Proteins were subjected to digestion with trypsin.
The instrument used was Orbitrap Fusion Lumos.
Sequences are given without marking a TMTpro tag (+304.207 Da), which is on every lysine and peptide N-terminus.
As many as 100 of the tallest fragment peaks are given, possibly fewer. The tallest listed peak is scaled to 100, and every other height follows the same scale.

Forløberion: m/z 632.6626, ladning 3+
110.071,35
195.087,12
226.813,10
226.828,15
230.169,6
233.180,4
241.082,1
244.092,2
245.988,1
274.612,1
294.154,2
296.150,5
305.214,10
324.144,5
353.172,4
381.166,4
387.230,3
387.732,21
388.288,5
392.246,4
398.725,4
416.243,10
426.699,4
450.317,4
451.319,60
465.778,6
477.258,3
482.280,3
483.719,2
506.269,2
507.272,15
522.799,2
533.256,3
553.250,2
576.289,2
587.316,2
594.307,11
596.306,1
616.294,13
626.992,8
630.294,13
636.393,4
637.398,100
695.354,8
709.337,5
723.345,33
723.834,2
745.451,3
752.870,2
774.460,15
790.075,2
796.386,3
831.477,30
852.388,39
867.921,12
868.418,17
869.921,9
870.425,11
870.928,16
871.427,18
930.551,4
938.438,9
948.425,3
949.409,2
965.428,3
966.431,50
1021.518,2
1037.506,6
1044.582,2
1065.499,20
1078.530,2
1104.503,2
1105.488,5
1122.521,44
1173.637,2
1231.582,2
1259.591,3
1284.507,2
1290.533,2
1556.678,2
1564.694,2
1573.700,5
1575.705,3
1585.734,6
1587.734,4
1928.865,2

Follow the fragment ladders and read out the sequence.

A precursor at m/z 632.6626 with charge 3+ means a neutral mass of 1894.966 Da.

y ions, from the C-terminus, starting at water plus a proton (19.018):
y1 451.319: +432.301 = K(+304.21)
y2 637.398: +186.079 = W
y3 774.460: +137.062 = H
y4 831.477: +57.017 = G
y5 930.551: +99.074 = V
y6 1044.582: +114.031 = N
y7 1173.637: +129.055 = E
Spacing between the final y ion and MH+: 722.34 = an open gap

b-ion ladder, read starting at the N-terminus, from a single proton (1.007):
b1 392.246: +391.239 = S with the terminal +304.21
b2 507.272: +115.026 = D
b3 594.307: +87.035 = S
b4 723.345: +129.038 = E
b5 852.388: +129.043 = E
b6 966.431: +114.043 = N
b7 1065.499: +99.068 = V
b8 1122.521: +57.022 = G
b9 1259.591: +137.070 = H
Taking water and the last b ion from MH+ leaves 618.37 = a gap consistent with K(+304.21) + W

The peptide in the match is SDSEENVGHWK, at 1894.967 Da by calculation.

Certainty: 0.99
Peak labels: 637.398 = y(2); 451.319 = y(1); 966.431 = b(6); 1122.521 = b(8); 852.388 = b(5); 110.071 = imm(H); 723.345 = b(4); 831.477 = y(4); 387.732 = y(3)^2+; 1065.499 = b(7); 507.272 = b(2); 774.460 = y(3); 630.294 = b(9)^2+; 195.087 = internal GH; 594.307 = b(3); 416.243 = y(4)^2+; 305.214 = cleaved tag; 938.438 = a(6); 695.354 = y(9)^2+; 626.992 = p-NH3^3+; 465.778 = y(5)^2+; 1037.506 = a(7); 1105.488 = b(8)-NH3; 296.150 = internal HW-CO; 324.144 = internal HW; 392.246 = b(1); 930.551 = y(5); 381.166 = internal GHW; 1259.591 = b(9); 948.425 = b(6)-H2O; 949.409 = b(6)-NH3; 587.316 = y(7)^2+; 1044.582 = y(6); 522.799 = y(6)^2+; 752.870 = y(10)^2+; 1231.582 = a(9); 1104.503 = b(8)-H2O; 576.289 = b(3)-H2O; 294.154 = internal VGH; 244.092 = internal EN; 1173.637 = y(7)